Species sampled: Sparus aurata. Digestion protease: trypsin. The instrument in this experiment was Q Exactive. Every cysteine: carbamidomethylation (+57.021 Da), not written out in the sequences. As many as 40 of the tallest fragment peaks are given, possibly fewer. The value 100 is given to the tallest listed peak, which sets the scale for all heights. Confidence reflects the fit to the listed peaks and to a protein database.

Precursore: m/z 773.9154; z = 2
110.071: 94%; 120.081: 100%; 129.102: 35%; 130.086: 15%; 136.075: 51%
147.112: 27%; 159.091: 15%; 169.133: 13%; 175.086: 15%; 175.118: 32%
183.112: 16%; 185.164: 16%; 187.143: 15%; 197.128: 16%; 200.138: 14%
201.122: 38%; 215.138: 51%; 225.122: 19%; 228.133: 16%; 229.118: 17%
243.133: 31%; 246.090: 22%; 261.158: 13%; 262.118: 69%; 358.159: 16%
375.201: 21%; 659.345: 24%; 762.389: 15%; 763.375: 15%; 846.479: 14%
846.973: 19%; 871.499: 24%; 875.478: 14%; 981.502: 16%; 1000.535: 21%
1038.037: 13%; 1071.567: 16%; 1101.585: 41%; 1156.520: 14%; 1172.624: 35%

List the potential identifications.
{"FNIATEVIAENLGR": "99%"}

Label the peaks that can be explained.
120.081 imm F, 175.118 y1, 262.118 b2, 375.201 b3, 659.345 y6, 871.499 y8, 1000.535 y9, 1101.585 y10, 1172.624 y11

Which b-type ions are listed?
b2 and b3.

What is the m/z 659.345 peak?
The ion y6 accounts for m/z 659.345: the last 6 residues (AENLGR), charge 1+.